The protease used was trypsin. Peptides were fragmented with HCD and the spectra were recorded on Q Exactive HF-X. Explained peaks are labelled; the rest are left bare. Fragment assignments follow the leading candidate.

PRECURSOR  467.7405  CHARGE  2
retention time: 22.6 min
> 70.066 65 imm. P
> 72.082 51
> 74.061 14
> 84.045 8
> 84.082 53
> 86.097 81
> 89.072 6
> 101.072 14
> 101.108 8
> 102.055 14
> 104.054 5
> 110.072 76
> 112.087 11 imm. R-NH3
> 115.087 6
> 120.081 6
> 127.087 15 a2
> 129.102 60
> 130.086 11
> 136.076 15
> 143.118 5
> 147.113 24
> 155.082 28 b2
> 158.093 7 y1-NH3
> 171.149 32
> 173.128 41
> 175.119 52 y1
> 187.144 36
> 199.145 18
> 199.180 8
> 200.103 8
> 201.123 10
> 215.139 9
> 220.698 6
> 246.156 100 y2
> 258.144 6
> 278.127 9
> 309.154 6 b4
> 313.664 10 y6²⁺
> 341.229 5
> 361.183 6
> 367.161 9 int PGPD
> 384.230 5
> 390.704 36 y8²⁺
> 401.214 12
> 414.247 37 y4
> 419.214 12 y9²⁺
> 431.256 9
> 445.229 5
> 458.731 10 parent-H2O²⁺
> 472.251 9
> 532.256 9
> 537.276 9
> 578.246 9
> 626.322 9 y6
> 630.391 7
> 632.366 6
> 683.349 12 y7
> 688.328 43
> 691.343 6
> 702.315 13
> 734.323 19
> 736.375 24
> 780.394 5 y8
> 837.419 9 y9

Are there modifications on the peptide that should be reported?
No.

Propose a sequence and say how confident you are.
PGPGPDPAAR
Probability correct: 99%
Also possible: nothing close

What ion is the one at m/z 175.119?
The peak at m/z 175.119 is assigned to y1, which represents the last residue (R), charge 1+.

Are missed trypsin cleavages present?
None present.

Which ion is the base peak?
The identity of the m/z 246.156 peak is y2: the last 2 residues (AR), charge 1+.

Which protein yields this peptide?
E3 ubiquitin-protein ligase TRIM65 (TRIM65, Q6PJ69), residues 85 to 94.